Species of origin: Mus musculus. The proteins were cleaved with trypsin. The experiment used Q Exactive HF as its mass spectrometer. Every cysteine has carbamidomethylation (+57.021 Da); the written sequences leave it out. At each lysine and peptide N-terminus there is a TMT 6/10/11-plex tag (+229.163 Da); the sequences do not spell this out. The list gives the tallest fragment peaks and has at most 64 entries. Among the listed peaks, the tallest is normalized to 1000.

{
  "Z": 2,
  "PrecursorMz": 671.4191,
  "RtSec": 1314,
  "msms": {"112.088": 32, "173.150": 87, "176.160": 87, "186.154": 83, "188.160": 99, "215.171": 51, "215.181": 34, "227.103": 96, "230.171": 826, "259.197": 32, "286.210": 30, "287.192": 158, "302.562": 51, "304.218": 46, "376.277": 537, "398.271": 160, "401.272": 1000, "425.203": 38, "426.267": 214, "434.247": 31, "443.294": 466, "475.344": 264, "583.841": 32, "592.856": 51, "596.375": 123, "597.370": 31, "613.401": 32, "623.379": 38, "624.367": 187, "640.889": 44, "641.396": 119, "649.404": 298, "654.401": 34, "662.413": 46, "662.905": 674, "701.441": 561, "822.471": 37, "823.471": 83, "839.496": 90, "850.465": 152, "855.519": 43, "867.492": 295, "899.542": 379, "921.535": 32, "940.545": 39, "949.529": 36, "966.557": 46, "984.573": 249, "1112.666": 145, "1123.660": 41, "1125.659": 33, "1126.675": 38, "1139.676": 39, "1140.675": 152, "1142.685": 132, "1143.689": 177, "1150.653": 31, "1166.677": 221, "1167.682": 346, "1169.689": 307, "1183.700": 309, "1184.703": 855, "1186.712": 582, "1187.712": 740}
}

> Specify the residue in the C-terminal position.
K = lysine.

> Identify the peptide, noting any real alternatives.
GRPTPEVK (high, 95%)

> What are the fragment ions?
{"y1": 376.277, "y2": 475.344, "y4": 701.441, "y6": 899.542, "b1": 287.192, "b2": 443.294, "b4": 641.396, "b6": 867.492, "b6++": 434.247, "b7": 966.557, "b2-NH3": 426.267, "b4-H2O": 623.379, "b4-NH3": 624.367, "b6-NH3": 850.465, "b7-NH3": 949.529, "a1": 259.197, "a4": 613.401, "a6": 839.496, "parent-H2O++": 662.413, "parent-NH3++": 662.905, "int(PTPE)": 425.203, "imm(R-NH3)": 112.088, "intact tag": 230.171}

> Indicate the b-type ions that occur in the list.
b1, b2, b4, b6 and b7.

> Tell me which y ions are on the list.
y1, y2, y4 and y6.

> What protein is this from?
Titin (Ttn, A2ASS6), residues 24757 to 24764; the same sequence is also encoded elsewhere (other genes: 1).

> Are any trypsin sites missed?
No, none.